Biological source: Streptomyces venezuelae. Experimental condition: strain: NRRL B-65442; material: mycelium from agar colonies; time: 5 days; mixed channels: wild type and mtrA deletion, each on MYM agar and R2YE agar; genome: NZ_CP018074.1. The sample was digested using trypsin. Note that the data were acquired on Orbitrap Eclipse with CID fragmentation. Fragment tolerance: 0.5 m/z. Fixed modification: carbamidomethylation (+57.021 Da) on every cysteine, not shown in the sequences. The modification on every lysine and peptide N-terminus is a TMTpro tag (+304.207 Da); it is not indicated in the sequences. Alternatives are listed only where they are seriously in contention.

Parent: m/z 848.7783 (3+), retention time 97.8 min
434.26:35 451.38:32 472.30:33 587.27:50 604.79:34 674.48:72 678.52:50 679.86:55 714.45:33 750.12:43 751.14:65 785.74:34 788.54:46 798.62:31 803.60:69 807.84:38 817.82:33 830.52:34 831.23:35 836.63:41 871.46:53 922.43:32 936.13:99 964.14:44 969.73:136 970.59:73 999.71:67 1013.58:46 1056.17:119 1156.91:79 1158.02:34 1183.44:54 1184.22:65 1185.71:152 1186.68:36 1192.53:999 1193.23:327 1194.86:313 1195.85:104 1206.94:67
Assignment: unknown
Precursor neutral mass: 2543.313 Da